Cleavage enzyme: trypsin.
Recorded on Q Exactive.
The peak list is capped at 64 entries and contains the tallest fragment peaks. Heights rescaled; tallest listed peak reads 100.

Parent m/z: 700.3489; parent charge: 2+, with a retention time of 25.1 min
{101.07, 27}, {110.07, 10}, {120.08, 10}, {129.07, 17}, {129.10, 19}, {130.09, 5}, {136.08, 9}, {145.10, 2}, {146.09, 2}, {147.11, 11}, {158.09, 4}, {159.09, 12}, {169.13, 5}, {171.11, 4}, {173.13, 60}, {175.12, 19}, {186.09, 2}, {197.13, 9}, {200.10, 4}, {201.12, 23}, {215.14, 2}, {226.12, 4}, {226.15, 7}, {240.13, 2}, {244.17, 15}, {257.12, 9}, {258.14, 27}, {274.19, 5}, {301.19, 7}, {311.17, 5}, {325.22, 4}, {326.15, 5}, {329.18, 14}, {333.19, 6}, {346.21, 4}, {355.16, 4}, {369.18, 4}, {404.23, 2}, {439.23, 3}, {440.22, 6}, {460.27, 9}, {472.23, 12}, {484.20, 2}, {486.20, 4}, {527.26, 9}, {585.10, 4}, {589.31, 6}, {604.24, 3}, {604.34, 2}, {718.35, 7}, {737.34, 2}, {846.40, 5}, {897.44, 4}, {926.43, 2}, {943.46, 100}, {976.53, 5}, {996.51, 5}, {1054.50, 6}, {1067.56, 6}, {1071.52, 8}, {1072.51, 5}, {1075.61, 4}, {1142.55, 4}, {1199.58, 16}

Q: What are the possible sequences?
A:
1) SIGAQPQEEWVR | 99%

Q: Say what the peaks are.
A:
immonium Q	101.07
int. GA	129.07
y1-17	158.09
immonium W	159.09
int. IG	171.11
a2	173.13
y1	175.12
int. AQ	200.10
b2	201.12
int. QP	226.12
b3-18	240.13
int. GAQ	257.12
b3	258.14
y2	274.19
a4	301.19
b4-18	311.17
b4	329.18
int. PQE	355.16
b5-18	439.23
y3	460.27
y7(2+)	472.23
int. PQEE	484.20
y8-18(2+)	527.26
y4	589.31
y5	718.35
y6	846.40
y7-17	926.43
y7	943.46
y8-17	1054.50
y8	1071.52
y9	1142.55
y10	1199.58